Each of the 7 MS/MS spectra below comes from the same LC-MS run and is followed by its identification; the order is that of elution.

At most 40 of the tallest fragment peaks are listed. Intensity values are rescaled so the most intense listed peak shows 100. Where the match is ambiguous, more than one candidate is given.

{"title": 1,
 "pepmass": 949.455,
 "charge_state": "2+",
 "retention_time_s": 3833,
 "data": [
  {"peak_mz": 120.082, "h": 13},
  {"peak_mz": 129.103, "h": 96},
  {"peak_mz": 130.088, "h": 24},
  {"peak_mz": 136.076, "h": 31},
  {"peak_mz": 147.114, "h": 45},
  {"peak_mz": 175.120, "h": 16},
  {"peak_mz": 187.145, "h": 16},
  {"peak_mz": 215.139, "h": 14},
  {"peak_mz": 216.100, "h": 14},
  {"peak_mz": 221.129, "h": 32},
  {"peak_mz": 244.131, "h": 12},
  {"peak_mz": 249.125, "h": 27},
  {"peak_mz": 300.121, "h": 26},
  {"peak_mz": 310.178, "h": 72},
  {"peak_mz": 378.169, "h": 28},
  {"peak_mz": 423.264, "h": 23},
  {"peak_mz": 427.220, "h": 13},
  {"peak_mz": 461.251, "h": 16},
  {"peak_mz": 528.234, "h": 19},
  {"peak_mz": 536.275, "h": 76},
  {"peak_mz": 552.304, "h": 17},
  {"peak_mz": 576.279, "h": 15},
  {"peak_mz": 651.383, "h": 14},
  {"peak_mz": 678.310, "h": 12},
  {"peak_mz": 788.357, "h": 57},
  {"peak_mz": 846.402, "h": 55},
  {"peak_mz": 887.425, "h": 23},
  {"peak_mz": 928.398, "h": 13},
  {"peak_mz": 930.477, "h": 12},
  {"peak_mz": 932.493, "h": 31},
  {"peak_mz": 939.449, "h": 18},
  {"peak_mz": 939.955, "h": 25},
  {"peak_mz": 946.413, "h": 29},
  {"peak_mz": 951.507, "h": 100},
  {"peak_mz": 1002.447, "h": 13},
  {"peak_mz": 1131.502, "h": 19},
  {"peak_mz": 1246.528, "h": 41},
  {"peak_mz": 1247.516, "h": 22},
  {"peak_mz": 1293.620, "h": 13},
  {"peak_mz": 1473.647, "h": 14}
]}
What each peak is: [(129.103, "y1-H2O"), (130.088, "y1-NH3"), (136.076, "imm Y"), (147.114, "y1"), (300.121, "internal-PSD"), (310.178, "y2"), (423.264, "y3"), (528.234, "internal-PSDVE"), (552.304, "y4"), (651.383, "y5"), (928.398, "b9-H2O"), (932.493, "y8-H2O"), (939.449, "precursor-H2O++"), (939.955, "precursor-NH3++"), (946.413, "b9"), (1293.620, "y11"), (1473.647, "b14")]
Proposed peptide: ESNGSKDDLPSDVEIYK as its M+2 isotope, probability 0.90
Monoisotopic mass: 1894.8796 Da | Share of listed intensity explained: 44% | Protein: Translation initiation factor eIF5 (TIF5, A0A1D8PNF5) | Observed mass: 1896.895 Da (M+2 peak)

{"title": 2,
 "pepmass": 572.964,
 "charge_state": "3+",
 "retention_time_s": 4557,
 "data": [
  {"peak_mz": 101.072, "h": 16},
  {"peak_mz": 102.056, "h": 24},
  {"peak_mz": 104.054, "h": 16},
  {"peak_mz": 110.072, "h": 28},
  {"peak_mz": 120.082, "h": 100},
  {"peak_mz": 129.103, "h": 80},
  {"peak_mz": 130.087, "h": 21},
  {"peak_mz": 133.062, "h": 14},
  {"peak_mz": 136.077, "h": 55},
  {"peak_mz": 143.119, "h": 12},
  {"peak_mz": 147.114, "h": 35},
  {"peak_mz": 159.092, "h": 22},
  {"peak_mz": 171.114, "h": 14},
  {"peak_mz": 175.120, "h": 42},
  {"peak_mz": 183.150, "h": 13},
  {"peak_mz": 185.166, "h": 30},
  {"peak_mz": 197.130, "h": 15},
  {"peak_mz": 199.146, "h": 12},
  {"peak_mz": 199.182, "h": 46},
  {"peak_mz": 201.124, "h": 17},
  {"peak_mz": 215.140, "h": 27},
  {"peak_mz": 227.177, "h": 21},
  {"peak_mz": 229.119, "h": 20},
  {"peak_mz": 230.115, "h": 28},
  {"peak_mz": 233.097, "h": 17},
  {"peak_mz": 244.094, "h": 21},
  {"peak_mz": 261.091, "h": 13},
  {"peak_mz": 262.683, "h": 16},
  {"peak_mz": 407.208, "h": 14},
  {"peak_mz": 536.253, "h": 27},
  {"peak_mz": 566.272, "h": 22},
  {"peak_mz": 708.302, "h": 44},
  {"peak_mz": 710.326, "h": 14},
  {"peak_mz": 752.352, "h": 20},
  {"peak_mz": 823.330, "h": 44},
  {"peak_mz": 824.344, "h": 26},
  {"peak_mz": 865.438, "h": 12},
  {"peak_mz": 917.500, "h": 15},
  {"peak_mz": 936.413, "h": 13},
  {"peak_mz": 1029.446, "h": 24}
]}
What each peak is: [(102.056, "imm E"), (104.054, "imm M"), (175.120, "y1"), (407.208, "y3"), (536.253, "y4"), (708.302, "y6"), (823.330, "y7"), (936.413, "y8")]
Proposed peptide: VKNPIVELDGDEMTR as its M+1 isotope, probability 0.90
Monoisotopic mass: 1714.8560 Da | Share of listed intensity explained: 21% | Protein: Isocitrate dehydrogenase [NADP] (IDP1, A0A1D8PHH7) | Observed mass: 1715.870 Da (M+1 peak)

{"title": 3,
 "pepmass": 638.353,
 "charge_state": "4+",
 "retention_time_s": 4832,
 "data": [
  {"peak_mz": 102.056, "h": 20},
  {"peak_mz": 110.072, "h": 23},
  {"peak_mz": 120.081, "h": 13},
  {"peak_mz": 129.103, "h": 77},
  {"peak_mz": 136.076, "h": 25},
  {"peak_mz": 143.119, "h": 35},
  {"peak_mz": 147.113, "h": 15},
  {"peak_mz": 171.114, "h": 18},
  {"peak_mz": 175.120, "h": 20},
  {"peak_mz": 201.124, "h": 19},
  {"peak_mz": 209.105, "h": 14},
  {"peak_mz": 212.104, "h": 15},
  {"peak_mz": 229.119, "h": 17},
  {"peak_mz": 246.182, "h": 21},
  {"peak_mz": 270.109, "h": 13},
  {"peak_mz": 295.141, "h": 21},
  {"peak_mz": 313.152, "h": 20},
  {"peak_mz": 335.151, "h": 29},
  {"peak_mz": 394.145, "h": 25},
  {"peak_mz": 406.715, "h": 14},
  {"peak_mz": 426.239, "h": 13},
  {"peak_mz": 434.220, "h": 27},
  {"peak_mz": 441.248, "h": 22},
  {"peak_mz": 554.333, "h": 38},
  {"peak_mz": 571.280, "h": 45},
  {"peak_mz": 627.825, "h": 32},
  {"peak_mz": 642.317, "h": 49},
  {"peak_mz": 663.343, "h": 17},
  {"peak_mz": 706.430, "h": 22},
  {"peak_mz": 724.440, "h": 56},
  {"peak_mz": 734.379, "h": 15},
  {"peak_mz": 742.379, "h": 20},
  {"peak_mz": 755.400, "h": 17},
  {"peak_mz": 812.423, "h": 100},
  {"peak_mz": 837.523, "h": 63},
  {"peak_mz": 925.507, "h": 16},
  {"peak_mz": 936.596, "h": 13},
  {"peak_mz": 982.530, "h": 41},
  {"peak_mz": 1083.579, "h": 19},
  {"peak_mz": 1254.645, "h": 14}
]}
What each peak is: [(102.056, "imm E"), (110.072, "imm H"), (143.119, "a2"), (171.114, "b2"), (175.120, "y1"), (201.124, "internal-VE-CO"), (209.105, "internal-AH"), (212.104, "internal-PGG"), (229.119, "internal-VE"), (313.152, "y5-NH3++"), (335.151, "y2"), (406.715, "y7++"), (426.239, "internal-PGGTI"), (434.220, "y3"), (571.280, "y4"), (627.825, "y12++"), (642.317, "y5"), (663.343, "y13++"), (706.430, "b8-H2O"), (724.440, "b8"), (742.379, "y15++"), (755.400, "y6"), (812.423, "y7"), (837.523, "b9"), (925.507, "y8"), (936.596, "b10"), (982.530, "y9"), (1083.579, "y10"), (1254.645, "y12")]
Proposed peptide: GLIKPGGTIVEGTAGNTGIGLAHVC(+57.02)R as its M+2 isotope, probability 0.99
Monoisotopic mass: 2547.3591 Da | Share of listed intensity explained: 74% | Protein: Cysteine synthase 1 (CAALFM_C704210CA, A0A1D8PRJ1) | Observed mass: 2549.383 Da (M+2 peak)

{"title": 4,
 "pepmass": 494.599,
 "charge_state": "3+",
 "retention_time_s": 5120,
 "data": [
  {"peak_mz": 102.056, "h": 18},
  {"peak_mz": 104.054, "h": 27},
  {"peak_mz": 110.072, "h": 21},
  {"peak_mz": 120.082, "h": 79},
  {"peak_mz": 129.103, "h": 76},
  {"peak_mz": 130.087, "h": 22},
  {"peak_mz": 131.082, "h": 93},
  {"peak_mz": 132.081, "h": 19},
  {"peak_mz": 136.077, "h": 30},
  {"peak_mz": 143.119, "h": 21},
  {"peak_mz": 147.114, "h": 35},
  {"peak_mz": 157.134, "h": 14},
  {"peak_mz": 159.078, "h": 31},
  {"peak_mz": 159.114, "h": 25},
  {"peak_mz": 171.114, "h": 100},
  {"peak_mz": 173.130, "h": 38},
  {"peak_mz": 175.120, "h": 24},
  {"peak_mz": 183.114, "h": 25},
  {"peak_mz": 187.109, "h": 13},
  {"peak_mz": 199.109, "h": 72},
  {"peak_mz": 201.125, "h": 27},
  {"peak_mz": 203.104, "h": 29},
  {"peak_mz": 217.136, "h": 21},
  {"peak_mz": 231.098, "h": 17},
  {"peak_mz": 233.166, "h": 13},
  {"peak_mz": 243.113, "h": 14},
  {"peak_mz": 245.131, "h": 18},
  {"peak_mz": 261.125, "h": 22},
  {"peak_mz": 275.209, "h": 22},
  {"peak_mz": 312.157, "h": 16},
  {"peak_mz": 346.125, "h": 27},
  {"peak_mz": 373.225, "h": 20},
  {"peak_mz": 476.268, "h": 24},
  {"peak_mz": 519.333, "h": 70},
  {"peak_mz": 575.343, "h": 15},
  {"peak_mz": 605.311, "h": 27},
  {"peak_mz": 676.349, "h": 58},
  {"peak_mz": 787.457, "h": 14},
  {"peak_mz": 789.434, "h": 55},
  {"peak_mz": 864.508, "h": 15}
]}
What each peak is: [(102.056, "imm E"), (104.054, "imm M"), (120.082, "imm F"), (129.103, "y1-H2O"), (130.087, "y1-NH3"), (131.082, "a2"), (147.114, "y1"), (159.078, "b2"), (275.209, "y2"), (346.125, "internal-TED"), (373.225, "internal-PFK"), (519.333, "y4"), (864.508, "y7")]
Proposed peptide: SATEDLTMLPFKK as its M+1 isotope, probability 0.90
Monoisotopic mass: 1479.7643 Da | Share of listed intensity explained: 41% | Protein: 1-acyl-sn-glycerol-3-phosphate acyltransferase (SLC1, Q5AEL8) | Observed mass: 1480.775 Da (M+1 peak)

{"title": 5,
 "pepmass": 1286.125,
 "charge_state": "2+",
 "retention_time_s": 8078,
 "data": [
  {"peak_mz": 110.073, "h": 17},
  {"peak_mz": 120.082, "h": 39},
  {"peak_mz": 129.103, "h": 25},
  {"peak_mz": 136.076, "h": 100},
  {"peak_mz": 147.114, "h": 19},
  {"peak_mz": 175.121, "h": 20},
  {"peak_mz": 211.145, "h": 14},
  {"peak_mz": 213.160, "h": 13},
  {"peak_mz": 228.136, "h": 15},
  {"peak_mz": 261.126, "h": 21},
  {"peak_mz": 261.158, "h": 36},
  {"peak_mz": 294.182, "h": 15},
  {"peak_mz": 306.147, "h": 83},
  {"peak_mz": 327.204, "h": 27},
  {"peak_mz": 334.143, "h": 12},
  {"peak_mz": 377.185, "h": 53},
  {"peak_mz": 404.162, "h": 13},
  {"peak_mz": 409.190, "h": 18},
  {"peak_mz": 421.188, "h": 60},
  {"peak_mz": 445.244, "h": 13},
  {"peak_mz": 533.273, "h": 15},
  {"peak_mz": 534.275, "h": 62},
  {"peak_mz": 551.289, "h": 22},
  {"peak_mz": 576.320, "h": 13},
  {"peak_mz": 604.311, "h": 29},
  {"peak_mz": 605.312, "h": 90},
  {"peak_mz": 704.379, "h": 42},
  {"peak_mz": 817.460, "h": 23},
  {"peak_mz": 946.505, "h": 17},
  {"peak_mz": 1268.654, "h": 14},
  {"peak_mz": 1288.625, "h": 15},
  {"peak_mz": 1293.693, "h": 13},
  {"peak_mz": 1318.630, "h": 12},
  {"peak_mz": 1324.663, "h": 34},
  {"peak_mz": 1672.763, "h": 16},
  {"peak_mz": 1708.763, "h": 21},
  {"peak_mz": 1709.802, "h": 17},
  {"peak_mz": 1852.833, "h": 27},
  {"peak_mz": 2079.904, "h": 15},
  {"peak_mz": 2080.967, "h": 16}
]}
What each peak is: [(120.082, "imm F"), (129.103, "y1-H2O"), (136.076, "imm Y"), (147.114, "y1"), (213.160, "internal-LV"), (228.136, "internal-LGG"), (261.158, "y2"), (306.147, "b3"), (334.143, "internal-FAD"), (377.185, "b4"), (404.162, "y3-NH3"), (421.188, "y3"), (534.275, "y4"), (576.320, "a7"), (604.311, "b7"), (605.312, "y5"), (704.379, "y6"), (817.460, "y7"), (946.505, "y8"), (1318.630, "y11"), (1708.763, "y15"), (1852.833, "y17")]
Proposed peptide: AAYALGGLGSGFADNEEELVALC(+57.02)NK as its M+2 isotope, probability 0.99
Monoisotopic mass: 2568.2166 Da | Share of listed intensity explained: 71% | Protein: Pyrimidine-specific carbamoyl phosphate synthase-aspartate carbamoyl transferase (URA2, A0A1D8PTD1) | Observed mass: 2570.235 Da (M+2 peak)

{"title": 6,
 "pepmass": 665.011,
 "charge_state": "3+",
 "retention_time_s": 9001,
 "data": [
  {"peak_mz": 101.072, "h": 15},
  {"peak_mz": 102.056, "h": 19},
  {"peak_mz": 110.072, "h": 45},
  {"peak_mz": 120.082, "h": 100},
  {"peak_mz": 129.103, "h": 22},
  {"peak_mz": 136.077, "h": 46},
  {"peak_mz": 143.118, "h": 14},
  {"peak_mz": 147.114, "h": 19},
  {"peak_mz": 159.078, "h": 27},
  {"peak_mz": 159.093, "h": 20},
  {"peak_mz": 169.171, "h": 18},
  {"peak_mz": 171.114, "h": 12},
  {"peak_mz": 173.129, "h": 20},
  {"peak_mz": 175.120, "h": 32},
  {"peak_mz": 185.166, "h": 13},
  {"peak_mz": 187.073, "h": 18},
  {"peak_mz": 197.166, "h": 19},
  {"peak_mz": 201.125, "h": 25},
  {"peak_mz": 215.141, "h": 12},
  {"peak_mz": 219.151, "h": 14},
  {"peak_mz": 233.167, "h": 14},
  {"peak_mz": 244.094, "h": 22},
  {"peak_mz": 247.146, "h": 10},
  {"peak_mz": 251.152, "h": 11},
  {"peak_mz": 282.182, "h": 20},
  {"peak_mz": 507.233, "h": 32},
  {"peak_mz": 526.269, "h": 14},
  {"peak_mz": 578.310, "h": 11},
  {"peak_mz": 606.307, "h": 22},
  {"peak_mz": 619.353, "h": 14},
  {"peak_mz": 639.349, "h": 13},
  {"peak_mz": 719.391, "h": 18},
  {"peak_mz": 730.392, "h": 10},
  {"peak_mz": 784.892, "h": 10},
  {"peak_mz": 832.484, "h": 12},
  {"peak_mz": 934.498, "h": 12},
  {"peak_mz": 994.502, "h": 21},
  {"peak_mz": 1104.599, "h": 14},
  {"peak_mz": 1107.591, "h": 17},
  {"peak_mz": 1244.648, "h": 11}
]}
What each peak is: [(102.056, "imm E"), (159.078, "a2"), (175.120, "y1"), (187.073, "b2"), (244.094, "b3"), (507.233, "y5"), (606.307, "y6"), (719.391, "y7"), (832.484, "y8")]
Proposed peptide: DAGLSTSDVSEVILVGGMSR, probability 0.90
Monoisotopic mass: 1991.9834 Da | Share of listed intensity explained: 25% | Observed mass: 1992.011 Da

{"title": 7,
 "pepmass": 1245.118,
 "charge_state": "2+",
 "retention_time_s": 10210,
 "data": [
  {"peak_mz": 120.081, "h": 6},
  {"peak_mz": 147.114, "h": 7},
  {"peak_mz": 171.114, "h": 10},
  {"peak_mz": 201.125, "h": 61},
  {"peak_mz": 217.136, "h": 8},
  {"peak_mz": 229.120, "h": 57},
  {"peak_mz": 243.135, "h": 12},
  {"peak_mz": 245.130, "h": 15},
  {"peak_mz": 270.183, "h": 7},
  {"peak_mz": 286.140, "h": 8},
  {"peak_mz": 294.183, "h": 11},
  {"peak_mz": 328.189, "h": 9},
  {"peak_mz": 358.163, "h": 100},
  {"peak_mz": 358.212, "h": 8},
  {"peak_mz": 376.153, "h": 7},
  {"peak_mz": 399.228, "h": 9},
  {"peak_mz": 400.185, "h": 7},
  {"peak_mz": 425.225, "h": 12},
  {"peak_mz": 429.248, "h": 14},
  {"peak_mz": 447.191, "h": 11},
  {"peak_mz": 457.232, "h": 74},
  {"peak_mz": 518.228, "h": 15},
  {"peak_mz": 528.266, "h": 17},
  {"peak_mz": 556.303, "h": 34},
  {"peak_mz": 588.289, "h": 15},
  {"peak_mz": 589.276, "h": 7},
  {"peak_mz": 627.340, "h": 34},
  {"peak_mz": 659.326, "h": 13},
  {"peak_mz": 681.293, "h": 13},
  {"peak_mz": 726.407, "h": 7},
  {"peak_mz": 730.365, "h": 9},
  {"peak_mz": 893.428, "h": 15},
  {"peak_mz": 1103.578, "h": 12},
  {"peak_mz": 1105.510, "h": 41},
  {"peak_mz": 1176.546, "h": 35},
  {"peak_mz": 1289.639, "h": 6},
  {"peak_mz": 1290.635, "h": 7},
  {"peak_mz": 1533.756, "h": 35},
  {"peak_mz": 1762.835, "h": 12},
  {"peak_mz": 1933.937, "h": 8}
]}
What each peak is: [(120.081, "imm F"), (147.114, "y1"), (171.114, "internal-VA"), (201.125, "a2"), (217.136, "internal-PF-CO"), (229.120, "b2"), (243.135, "internal-IE"), (245.130, "internal-PF"), (270.183, "internal-VVA"), (294.183, "y2"), (328.189, "internal-EVV"), (358.163, "b3"), (376.153, "internal-PDY"), (399.228, "internal-EVVA"), (400.185, "internal-AVND"), (425.225, "y3"), (447.191, "internal-APDY"), (457.232, "b4"), (518.228, "internal-PDYAA"), (556.303, "b5"), (588.289, "y4"), (627.340, "b6"), (659.326, "y5"), (681.293, "internal-PDYAAY"), (726.407, "b7"), (730.365, "y6"), (893.428, "y7"), (1105.510, "y9"), (1176.546, "y10"), (1289.639, "y11"), (1290.635, "y11 iso1"), (1533.756, "y13"), (1762.835, "y15")]
Proposed peptide: DIEVVAVNDPFIAPDYAAYMFK as its M+1 isotope, probability 0.99
Monoisotopic mass: 2487.2032 Da | Share of listed intensity explained: 91% | Protein: Glyceraldehyde-3-phosphate dehydrogenase (TDH3, Q5ADM7) | Observed mass: 2488.221 Da (M+1 peak)

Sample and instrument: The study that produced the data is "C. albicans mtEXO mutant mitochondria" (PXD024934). Sample from Candida albicans. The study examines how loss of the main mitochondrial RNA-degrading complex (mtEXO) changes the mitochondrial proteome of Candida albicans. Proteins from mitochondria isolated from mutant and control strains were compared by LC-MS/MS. Conditions of this sample: material: isolated mitochondria; extract: FASP trypsin digest. Protease: trypsin. MS2 spectra: HCD, acquired on LTQ Orbitrap Elite.